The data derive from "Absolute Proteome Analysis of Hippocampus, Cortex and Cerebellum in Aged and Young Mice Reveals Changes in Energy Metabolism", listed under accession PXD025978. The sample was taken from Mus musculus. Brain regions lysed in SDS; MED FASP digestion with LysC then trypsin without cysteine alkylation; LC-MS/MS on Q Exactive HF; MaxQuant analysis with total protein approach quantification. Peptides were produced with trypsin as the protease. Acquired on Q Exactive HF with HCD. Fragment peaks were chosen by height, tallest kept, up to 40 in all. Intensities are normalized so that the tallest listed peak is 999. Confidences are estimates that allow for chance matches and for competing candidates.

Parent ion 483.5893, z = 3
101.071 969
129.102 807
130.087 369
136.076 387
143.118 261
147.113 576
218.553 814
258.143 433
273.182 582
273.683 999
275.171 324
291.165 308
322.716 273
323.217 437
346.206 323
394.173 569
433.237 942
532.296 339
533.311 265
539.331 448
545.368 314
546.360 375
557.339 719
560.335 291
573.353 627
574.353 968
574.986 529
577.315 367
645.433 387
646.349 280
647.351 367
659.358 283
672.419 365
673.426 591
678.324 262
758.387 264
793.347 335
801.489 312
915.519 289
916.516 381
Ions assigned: 147.11 -> y1; 291.17 -> y3; 394.17 -> y4; 678.32 -> y7; 793.35 -> y8; 557.34 -> b5; 129.10 -> y1-H2O; 130.09 -> y1-NH3; 539.33 -> b5-H2O
Call: SRVITVDGNICSGK, fairly confident
Modified residues: none | Theoretical neutral mass: 1447.7453 Da | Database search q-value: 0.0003 | Observed mass: 1447.746 Da | Termini: one end was not made by the enzyme | Order not shown by the fragments: S1-T5, G8-I10, S12-G13